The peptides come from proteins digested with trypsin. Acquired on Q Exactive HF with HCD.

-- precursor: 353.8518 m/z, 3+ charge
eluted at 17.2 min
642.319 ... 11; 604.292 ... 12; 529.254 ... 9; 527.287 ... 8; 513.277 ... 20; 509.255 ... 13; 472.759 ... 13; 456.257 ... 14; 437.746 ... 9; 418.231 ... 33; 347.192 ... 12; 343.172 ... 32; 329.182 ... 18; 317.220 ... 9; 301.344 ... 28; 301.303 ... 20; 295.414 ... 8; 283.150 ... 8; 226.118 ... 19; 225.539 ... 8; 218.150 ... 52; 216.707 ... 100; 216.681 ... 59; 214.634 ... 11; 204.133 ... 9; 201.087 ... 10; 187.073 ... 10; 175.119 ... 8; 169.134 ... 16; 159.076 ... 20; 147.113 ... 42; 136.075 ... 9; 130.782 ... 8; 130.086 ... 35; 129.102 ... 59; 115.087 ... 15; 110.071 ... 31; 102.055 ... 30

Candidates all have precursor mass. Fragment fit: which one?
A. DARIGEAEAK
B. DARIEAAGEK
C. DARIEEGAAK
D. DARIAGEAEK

Which one? A, DARIGEAEAK.

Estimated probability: 0.99
Fragment annotation:
147.11	y1
218.15	y2
347.19	y3
418.23	y4
604.29	y6
472.76	y9²⁺
187.07	b2
343.17	b3
456.26	b4
513.28	b5
642.32	b6
129.10	y1-H2O
130.09	y1-NH3
329.18	y3-H2O
159.08	a2
201.09	internal EA
102.06	immonium E